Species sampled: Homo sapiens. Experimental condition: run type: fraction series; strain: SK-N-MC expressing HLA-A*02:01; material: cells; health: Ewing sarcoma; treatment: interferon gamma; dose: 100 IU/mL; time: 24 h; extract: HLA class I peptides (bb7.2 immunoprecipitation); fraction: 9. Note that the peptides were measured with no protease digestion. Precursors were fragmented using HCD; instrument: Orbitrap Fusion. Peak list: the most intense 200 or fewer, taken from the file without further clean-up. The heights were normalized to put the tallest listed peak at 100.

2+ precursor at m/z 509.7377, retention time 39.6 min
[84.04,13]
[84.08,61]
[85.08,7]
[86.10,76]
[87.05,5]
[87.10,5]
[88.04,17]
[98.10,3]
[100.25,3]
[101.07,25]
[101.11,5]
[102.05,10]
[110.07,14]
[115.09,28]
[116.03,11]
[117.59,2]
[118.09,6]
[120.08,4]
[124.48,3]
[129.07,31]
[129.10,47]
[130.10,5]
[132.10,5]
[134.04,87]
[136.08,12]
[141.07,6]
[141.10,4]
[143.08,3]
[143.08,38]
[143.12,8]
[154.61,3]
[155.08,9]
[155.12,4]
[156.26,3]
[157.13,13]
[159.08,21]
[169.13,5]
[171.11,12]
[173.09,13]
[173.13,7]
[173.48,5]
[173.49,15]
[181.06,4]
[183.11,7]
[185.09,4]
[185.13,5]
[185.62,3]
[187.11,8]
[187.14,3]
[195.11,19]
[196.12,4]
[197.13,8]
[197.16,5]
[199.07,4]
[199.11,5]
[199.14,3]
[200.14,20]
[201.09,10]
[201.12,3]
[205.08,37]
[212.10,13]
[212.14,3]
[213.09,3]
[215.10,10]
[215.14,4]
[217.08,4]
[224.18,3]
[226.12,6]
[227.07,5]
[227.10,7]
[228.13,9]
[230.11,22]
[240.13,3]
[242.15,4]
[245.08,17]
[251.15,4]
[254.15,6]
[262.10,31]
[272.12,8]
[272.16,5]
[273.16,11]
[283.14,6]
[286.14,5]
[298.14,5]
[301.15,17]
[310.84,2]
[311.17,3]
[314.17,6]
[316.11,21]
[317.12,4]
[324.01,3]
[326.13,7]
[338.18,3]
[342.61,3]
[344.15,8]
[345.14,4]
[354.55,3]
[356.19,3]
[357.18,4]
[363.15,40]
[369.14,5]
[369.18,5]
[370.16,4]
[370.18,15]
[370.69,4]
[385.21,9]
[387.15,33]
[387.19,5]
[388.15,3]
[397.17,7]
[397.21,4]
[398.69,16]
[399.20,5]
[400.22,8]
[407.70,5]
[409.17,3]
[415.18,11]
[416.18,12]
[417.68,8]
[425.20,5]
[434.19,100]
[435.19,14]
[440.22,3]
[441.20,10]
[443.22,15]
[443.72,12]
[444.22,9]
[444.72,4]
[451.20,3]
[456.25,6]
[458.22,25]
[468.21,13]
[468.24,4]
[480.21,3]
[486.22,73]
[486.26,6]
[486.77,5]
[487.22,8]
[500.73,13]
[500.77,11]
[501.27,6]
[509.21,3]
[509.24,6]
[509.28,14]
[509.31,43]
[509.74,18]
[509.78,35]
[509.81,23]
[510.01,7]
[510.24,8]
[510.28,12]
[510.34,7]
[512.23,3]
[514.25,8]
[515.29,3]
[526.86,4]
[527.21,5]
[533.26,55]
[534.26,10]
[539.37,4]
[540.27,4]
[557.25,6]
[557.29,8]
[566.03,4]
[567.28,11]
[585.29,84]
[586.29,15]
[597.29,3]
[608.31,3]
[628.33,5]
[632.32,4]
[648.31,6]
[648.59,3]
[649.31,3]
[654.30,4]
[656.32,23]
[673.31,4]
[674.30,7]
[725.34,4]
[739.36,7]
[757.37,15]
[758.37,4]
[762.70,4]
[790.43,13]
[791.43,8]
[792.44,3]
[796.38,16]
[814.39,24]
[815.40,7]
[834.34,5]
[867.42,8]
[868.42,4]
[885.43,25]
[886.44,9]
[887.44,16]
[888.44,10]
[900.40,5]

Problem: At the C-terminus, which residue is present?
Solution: The residue is aspartate (D).

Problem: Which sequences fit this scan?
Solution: AAEDVVATGAD (0.99)

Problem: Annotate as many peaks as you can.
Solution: 84.04 is E-H2O immonium; 88.04 is D immonium; 101.07 is GA-CO internal; 102.05 is E immonium; 115.09 is a2; 116.03 is y1-H2O; 129.07 is GA internal; 134.04 is y1; 141.07 is TG-H2O internal; 143.08 is b2; 143.12 is VA-CO internal; 155.08 is AT-H2O internal; 159.08 is TG internal; 171.11 is VA internal; 173.09 is AT internal; 187.11 is DV-CO internal; 199.14 is VV internal; 201.09 is AE internal; 205.08 is y2; 212.10 is ATG-H2O internal; 215.10 is DV internal; 217.08 is ED-CO internal; 227.07 is ED-H2O internal; 230.11 is ATG internal; 245.08 is ED internal; 254.15 is VAT-H2O internal; 262.10 is y3; 272.12 is b3; 272.16 is VAT internal; 301.15 is ATGA internal; 314.17 is DVV internal; 316.11 is AED internal; 317.12 is AED internal isotope; 326.13 is EDV-H2O internal; 344.15 is EDV internal; 345.14 is y4-H2O; 363.15 is y4; 369.14 is b4-H2O; 385.21 is DVVA internal; 387.15 is b4; 388.15 is b4 isotope; 415.18 is AEDV internal; 416.18 is y5-H2O; 434.19 is y5; 435.19 is y5 isotope; 458.22 is a5; 468.21 is b5-H2O; 486.22 is b5; 487.22 is b5 isotope; 500.73 is precursor-H2O++; 509.74 is precursor++; 533.26 is y6; 534.26 is y6 isotope; 557.29 is a6; 567.28 is b6-H2O; 585.29 is b6; 586.29 is b6 isotope; 628.33 is a7; 632.32 is y7; 656.32 is b7; 739.36 is b8-H2O; 757.37 is b8; 758.37 is b8 isotope; 796.38 is b9-H2O; 814.39 is b9; 815.40 is b9 isotope; 867.42 is b10-H2O; 868.42 is b10-H2O isotope; 885.43 is b10; 886.44 is b10 isotope